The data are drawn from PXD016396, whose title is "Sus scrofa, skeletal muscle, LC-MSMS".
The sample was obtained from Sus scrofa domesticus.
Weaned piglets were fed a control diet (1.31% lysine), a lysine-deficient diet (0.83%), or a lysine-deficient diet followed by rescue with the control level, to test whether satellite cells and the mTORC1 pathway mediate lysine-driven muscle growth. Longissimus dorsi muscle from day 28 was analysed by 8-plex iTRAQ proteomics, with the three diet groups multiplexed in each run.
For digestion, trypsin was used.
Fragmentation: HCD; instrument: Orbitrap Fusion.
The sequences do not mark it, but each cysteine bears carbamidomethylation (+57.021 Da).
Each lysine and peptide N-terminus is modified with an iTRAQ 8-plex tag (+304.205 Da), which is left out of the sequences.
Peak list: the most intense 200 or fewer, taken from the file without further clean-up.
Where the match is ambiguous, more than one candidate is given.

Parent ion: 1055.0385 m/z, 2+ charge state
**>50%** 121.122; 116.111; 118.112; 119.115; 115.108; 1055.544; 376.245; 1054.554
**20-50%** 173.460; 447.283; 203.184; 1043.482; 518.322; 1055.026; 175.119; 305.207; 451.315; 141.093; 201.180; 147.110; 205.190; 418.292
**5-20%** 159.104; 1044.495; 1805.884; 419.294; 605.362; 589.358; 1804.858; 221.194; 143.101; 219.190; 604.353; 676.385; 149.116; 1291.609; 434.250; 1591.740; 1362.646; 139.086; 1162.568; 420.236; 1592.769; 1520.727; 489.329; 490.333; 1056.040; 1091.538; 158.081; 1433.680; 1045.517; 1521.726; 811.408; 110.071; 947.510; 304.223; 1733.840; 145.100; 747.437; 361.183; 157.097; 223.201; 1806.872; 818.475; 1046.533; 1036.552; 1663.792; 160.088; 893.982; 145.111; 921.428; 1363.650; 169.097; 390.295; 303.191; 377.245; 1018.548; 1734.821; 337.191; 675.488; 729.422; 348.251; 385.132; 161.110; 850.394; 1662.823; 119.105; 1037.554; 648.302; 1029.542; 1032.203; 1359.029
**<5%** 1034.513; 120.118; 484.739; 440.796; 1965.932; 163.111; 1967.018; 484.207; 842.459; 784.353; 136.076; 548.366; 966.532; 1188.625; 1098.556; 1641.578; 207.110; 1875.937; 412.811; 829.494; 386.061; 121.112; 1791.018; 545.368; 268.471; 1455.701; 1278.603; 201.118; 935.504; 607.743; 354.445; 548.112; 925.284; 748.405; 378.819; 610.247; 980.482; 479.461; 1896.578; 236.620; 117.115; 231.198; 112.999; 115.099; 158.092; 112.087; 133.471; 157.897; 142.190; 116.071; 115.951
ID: AAAASAAEAGIATTGTEGER [high]
Formula: C79[13C]7H145N26[15N]O34; Monoisotopic mass: 2108.0652 Da; Precursor error: -1.3 ppm; Share of listed intensity explained: 46%; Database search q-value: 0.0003; Taxon: Sus scrofa
Annotated peaks:
* 112.087 = imm(R-NH3)
* 115.108 = reporter ion
* 116.111 = reporter ion
* 117.115 = reporter ion
* 118.112 = reporter ion
* 119.105 = reporter ion
* 119.115 = reporter ion
* 120.118 = reporter ion
* 121.112 = reporter ion
* 121.122 = reporter ion
* 158.092 = y1-NH3
* 175.119 = y1
* 348.251 = a1
* 361.183 = y3
* 376.245 = b1
* 377.245 = b1+i
* 447.283 = b2
* 518.322 = b3
* 589.358 = b4
* 648.302 = y6
* 676.385 = b5
* 729.422 = b6-H2O
* 747.437 = b6
* 818.475 = b7
* 850.394 = y8
* 921.428 = y9
* 947.510 = b8
* 1018.548 = b9
* 1034.513 = y10
* 1091.538 = y11
* 1162.568 = y12
* 1291.609 = y13
* 1362.646 = y14
* 1363.650 = y14+i
* 1433.680 = y15
* 1520.727 = y16
* 1521.726 = y16+i
* 1591.740 = y17
* 1662.823 = y18
* 1733.840 = y19
* 1805.884 = b18
* 1806.872 = b18+i